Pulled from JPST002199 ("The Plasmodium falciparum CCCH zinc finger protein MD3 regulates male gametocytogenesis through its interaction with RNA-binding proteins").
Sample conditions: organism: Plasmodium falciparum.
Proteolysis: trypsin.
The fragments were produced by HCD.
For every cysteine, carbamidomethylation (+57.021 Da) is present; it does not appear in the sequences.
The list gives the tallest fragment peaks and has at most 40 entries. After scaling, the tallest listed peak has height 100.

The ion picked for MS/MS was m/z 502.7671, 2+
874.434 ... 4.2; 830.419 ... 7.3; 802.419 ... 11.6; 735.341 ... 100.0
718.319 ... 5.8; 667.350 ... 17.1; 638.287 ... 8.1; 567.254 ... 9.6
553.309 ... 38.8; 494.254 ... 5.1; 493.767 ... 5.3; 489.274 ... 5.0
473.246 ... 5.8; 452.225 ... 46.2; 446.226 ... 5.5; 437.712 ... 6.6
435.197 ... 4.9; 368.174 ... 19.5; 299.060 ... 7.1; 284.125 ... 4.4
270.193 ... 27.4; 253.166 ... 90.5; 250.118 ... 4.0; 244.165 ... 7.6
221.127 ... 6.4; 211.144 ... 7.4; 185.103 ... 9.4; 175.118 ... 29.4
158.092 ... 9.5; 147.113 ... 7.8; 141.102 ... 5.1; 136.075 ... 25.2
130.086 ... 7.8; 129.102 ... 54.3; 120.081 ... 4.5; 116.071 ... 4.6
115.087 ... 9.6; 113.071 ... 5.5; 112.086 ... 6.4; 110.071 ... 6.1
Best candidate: LRPADNYR
Chance of being right: 99%
Error: -0.3 ppm
Share of listed intensity explained: 75%
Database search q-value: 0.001
Neutral mass: 1003.520 Da
Order taken from the database: none
Ions assigned: 175.12: y1, 452.23: y3, 567.25: y4, 638.29: y5, 735.34: y6, 368.17: y6++, 446.23: y7++, 270.19: b2, 553.31: b5, 667.35: b6, 830.42: b7, 158.09: y1-NH3, 435.20: y3-NH3, 718.32: y6-NH3, 437.71: y7-NH3++, 253.17: b2-NH3, 802.42: a7, 493.77: prec-H2O++, 494.25: prec-NH3++, 284.13: int(PAD), 112.09: imm R-NH3, 136.08: imm Y